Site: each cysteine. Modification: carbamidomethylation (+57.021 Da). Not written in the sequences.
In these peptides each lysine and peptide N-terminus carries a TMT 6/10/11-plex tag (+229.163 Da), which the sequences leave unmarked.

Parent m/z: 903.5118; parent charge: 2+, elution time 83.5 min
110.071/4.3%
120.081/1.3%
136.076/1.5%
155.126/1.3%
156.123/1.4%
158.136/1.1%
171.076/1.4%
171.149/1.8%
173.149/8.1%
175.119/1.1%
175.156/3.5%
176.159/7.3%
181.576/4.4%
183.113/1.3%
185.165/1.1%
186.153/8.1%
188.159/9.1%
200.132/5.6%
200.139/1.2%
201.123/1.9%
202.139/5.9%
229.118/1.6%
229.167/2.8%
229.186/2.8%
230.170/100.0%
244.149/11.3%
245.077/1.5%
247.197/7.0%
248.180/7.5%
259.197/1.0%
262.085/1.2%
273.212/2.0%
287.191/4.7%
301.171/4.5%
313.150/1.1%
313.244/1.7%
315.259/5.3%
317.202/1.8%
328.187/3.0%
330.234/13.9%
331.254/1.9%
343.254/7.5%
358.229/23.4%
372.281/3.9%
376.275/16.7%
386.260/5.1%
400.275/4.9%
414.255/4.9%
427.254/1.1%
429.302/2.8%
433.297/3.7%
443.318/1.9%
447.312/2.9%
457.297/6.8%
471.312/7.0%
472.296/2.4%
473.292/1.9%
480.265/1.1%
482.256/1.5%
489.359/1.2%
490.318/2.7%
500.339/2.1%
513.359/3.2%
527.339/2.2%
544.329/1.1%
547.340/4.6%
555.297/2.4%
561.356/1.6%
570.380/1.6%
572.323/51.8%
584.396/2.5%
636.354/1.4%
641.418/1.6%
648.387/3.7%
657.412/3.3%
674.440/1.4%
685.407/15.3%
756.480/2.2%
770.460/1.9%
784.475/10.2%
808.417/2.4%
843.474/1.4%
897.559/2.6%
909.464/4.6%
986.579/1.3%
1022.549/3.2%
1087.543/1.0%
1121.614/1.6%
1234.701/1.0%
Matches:
#1 QVDIVITCTGNK	very strong
Chemical formula: C72[13C]8H138N18[15N]2O24S
Theoretical neutral mass: 1805.0123 Da
Mass error: -1.8 ppm
Cleavages seen: 11 of 11
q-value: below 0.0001
Protein: Putative adenosylhomocysteinase 3 (Ahcyl2, Q68FL4)
Residues: 449-460
Protein's organism: Mus musculus
Neutral mass: 1805.009 Da
Residues whose order the peaks leave open: none
Peaks accounted for:
| m/z | ion |
|---|---|
| 376.275 | y1 |
| 490.318 | y2 |
| 547.340 | y3 |
| 648.387 | y4 |
| 808.417 | y5 |
| 909.464 | y6 |
| 1022.549 | y7 |
| 1121.614 | y8 |
| 1234.701 | y9 |
| 358.229 | b1 |
| 457.297 | b2 |
| 572.323 | b3 |
| 685.407 | b4 |
| 784.475 | b5 |
| 897.559 | b6 |
| 473.292 | y2-NH3 |
| 555.297 | b3-NH3 |
| 330.234 | a1 |
| 429.302 | a2 |
| 544.329 | a3 |
| 657.412 | a4 |
| 756.480 | a5 |
| 328.187 | int. VDI |
| 427.254 | int. VDIV |
| 230.170 | whole tag |

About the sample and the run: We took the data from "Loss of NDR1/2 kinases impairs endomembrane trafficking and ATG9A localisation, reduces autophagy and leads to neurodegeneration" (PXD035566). This sample is of Mus musculus origin. The enzyme used for digestion was trypsin. MS instrument: Orbitrap Eclipse | fragmentation: HCD.